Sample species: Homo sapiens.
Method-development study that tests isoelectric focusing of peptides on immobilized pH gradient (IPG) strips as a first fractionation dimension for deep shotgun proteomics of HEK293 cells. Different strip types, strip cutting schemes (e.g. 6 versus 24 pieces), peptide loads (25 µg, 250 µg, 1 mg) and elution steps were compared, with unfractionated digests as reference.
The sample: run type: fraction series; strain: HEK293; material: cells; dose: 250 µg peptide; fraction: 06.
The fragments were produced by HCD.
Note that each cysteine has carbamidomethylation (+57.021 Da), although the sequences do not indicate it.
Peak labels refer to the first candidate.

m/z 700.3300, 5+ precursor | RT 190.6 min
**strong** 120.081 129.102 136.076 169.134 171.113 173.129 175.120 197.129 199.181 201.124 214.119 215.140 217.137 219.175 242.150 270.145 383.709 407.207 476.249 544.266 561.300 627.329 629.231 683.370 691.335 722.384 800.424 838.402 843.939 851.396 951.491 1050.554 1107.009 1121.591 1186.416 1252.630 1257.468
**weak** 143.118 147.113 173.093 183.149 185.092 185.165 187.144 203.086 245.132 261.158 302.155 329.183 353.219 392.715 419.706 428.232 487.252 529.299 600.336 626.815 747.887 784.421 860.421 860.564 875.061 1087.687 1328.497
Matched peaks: 175.120 y1; 407.207 y3; 544.266 y4; 691.335 y5; 838.402 y6; 419.706 y6^2+; 951.491 y7; 476.249 y7^2+; 1050.554 y8; 1121.591 y9; 561.300 y9^2+; 1252.630 y10; 626.815 y10^2+; 683.370 y11^2+; 747.887 y12^2+; 487.252 b5; 270.145 b3-H2O; 143.118 int(AV-CO); 171.113 int(AV); 173.093 int(AT); 173.129 int(SI-CO); 201.124 int(SI); 203.086 int(MA); 217.137 int(IM-CO); 242.150 int(IQ); 245.132 int(IM); 261.158 int(LF); 302.155 int(MAV); 329.183 int(SIQ); 120.081 F immonium
Call: SSIQATTAAGSGHPTSCCSAAEIMAVLFFHTMR 0.90
Monoisotopic mass: 3496.5996 Da; Explained intensity: 60%; Protein match: Transketolase (TKT, P29401); Location: 25-57; Order not fixed by the main ion series: S1-A5, T6-A21, T31-M32